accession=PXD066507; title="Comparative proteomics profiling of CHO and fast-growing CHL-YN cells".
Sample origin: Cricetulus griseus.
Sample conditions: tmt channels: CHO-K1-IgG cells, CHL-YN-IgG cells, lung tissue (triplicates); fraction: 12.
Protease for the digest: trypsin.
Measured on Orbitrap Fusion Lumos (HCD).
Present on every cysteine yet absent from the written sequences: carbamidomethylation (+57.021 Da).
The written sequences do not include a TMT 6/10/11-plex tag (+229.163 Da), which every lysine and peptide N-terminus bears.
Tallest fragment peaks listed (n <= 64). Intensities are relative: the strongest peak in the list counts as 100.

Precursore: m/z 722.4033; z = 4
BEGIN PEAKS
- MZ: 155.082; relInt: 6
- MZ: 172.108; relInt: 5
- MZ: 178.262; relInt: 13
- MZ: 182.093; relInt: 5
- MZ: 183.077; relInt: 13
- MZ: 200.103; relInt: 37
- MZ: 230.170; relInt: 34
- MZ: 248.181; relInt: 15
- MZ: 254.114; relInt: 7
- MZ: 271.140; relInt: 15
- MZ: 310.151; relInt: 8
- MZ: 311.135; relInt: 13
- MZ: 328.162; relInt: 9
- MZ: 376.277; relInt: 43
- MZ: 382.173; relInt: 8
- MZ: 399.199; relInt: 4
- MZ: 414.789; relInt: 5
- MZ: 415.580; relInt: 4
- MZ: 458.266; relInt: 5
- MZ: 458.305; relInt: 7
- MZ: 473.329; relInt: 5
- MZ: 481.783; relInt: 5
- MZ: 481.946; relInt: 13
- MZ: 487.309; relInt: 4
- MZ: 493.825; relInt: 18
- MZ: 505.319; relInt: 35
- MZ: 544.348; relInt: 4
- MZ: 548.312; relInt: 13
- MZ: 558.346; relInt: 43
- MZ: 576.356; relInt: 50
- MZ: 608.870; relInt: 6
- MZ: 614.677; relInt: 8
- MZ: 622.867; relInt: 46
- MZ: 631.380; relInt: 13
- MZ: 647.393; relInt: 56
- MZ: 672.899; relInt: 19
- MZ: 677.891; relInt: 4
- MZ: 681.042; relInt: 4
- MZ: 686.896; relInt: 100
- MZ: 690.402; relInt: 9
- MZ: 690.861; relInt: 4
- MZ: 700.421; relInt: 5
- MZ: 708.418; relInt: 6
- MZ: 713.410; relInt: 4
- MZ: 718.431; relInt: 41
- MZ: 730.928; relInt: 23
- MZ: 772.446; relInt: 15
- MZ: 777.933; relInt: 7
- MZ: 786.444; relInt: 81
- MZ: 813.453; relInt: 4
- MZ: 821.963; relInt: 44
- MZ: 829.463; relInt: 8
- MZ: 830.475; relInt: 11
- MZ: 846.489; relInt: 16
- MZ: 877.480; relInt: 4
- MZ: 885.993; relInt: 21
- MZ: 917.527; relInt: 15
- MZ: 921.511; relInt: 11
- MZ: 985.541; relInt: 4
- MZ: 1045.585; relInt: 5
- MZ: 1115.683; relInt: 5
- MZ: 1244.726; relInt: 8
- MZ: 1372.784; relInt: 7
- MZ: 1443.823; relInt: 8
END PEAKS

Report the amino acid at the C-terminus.
K (lysine).

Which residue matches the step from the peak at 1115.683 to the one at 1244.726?
Delta = 129.043; match: glutamate (E) (residue mass 129.043).

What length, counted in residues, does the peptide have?
Number of residues: 21.

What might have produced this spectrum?
1) LKQSAEEQAQAQAQAQAAAEK (99%)

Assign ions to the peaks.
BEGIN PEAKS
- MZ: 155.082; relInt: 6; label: unassigned
- MZ: 172.108; relInt: 5; label: int(QA-CO)
- MZ: 178.262; relInt: 13; label: unassigned
- MZ: 182.093; relInt: 5; label: unassigned
- MZ: 183.077; relInt: 13; label: unassigned
- MZ: 200.103; relInt: 37; label: int(QA)
- MZ: 230.170; relInt: 34; label: cleaved tag
- MZ: 248.181; relInt: 15; label: unassigned
- MZ: 254.114; relInt: 7; label: unassigned
- MZ: 271.140; relInt: 15; label: int(AQA)
- MZ: 310.151; relInt: 8; label: unassigned
- MZ: 311.135; relInt: 13; label: unassigned
- MZ: 328.162; relInt: 9; label: int(QAQ)
- MZ: 376.277; relInt: 43; label: y(1)+
- MZ: 382.173; relInt: 8; label: unassigned
- MZ: 399.199; relInt: 4; label: int(QAQA)
- MZ: 414.789; relInt: 5; label: b(3)++
- MZ: 415.580; relInt: 4; label: unassigned
- MZ: 458.266; relInt: 5; label: unassigned
- MZ: 458.305; relInt: 7; label: b(4)++
- MZ: 473.329; relInt: 5; label: unassigned
- MZ: 481.783; relInt: 5; label: unassigned
- MZ: 481.946; relInt: 13; label: unassigned
- MZ: 487.309; relInt: 4; label: y(2)-H2O+
- MZ: 493.825; relInt: 18; label: b(5)++
- MZ: 505.319; relInt: 35; label: y(2)+
- MZ: 544.348; relInt: 4; label: unassigned
- MZ: 548.312; relInt: 13; label: unassigned
- MZ: 558.346; relInt: 43; label: b(6)++
- MZ: 576.356; relInt: 50; label: y(3)+
- MZ: 608.870; relInt: 6; label: unassigned
- MZ: 614.677; relInt: 8; label: unassigned
- MZ: 622.867; relInt: 46; label: b(7)++
- MZ: 631.380; relInt: 13; label: unassigned
- MZ: 647.393; relInt: 56; label: y(4)+
- MZ: 672.899; relInt: 19; label: unassigned
- MZ: 677.891; relInt: 4; label: b(8)-H2O++
- MZ: 681.042; relInt: 4; label: unassigned
- MZ: 686.896; relInt: 100; label: b(8)++
- MZ: 690.402; relInt: 9; label: unassigned
- MZ: 690.861; relInt: 4; label: unassigned
- MZ: 700.421; relInt: 5; label: y(5)-H2O+
- MZ: 708.418; relInt: 6; label: unassigned
- MZ: 713.410; relInt: 4; label: b(9)-H2O++
- MZ: 718.431; relInt: 41; label: y(5)+
- MZ: 730.928; relInt: 23; label: unassigned
- MZ: 772.446; relInt: 15; label: unassigned
- MZ: 777.933; relInt: 7; label: b(10)-NH3++
- MZ: 786.444; relInt: 81; label: b(10)++
- MZ: 813.453; relInt: 4; label: b(11)-NH3++
- MZ: 821.963; relInt: 44; label: b(11)++
- MZ: 829.463; relInt: 8; label: y(6)-NH3+
- MZ: 830.475; relInt: 11; label: unassigned
- MZ: 846.489; relInt: 16; label: y(6)+
- MZ: 877.480; relInt: 4; label: b(12)-NH3++
- MZ: 885.993; relInt: 21; label: b(12)++
- MZ: 917.527; relInt: 15; label: y(7)+
- MZ: 921.511; relInt: 11; label: b(13)++
- MZ: 985.541; relInt: 4; label: b(14)++
- MZ: 1045.585; relInt: 5; label: y(8)+
- MZ: 1115.683; relInt: 5; label: b(6)+
- MZ: 1244.726; relInt: 8; label: b(7)+
- MZ: 1372.784; relInt: 7; label: b(8)+
- MZ: 1443.823; relInt: 8; label: b(9)+
END PEAKS

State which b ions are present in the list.
b3, b4, b5, b6, b7, b8, b9, b10, b11, b12, b13 and b14.